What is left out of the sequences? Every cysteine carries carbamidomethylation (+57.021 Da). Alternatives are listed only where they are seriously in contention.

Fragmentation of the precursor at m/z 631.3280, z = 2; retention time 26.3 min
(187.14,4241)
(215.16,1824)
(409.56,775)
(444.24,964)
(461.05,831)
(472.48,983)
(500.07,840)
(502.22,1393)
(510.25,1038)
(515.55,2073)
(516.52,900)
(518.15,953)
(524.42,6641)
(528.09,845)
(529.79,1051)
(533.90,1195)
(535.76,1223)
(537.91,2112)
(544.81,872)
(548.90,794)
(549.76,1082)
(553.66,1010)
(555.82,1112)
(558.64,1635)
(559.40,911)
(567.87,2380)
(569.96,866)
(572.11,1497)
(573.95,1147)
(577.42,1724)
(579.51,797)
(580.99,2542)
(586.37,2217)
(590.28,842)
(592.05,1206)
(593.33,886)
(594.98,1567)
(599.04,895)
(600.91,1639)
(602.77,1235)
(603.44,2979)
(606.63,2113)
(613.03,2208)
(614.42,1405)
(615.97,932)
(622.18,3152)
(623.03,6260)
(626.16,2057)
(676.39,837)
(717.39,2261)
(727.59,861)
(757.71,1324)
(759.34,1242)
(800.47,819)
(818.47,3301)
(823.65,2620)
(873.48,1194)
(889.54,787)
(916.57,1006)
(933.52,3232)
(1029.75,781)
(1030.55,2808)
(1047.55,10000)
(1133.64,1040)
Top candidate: TLNDTNTQRAK
Confidence: 99%
Runners-up: none
Molecular formula: C50H88N18O20
Theoretical neutral mass: 1260.6422 Da
Error: -0.6 ppm
Bond coverage: 7 of 10
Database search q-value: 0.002
From protein: Myosin-6 (LOC110087834, A0ABM5EJ37)
Location: 1271-1281
Protein's organism: Pogona vitticeps
Precursor neutral mass: 1260.641 Da
Stretches of unproven order: Q8-K11
Annotated peaks: {"a2": 187.14, "b2": 215.16, "y7^2": 409.56, "b4": 444.24, "y4": 502.22, "y9^2": 524.42, "y10^2": 580.99, "y5-17": 586.37, "y5": 603.44, "precursor-18^2": 622.18, "y6": 717.39, "y7-18": 800.47, "y7": 818.47, "y8": 933.52, "y9-17": 1030.55, "y9": 1047.55}

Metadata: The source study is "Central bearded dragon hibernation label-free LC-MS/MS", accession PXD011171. Taxonomy: Pogona vitticeps. Proteolytic enzyme: trypsin. Mass spectrometer: Orbitrap Fusion Lumos. Fragment m/z values are accurate only to about 0.5.